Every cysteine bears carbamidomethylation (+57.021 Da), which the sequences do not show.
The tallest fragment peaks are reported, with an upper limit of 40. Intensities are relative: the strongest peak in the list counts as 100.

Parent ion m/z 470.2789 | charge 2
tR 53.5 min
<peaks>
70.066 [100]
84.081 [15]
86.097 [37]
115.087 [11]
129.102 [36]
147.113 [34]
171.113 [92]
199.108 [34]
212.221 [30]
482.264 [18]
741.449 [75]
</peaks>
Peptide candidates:
1) TPPAAELIK: 90%
Molecular formula: C43H74N10O13
Theoretical neutral mass: 938.5437 Da
Precursor error: -0.5 ppm
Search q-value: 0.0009
Neutral mass: 938.543 Da
Order not shown by the fragments: T1-P2, P3-I8
Fragment assignments: 147.11 [y1] | 741.45 [y7] | 199.11 [b2] | 129.10 [y1-H2O] | 171.11 [a2] | 482.26 [PAAEL internal] | 70.07 [imm P] | 84.08 [imm K-NH3] | 86.10 [imm L/I]

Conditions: The sample was taken from Microbacterium sp. Sample details: strain: Viu2A. Digestion was done with trypsin. Instrument = Q Exactive HF.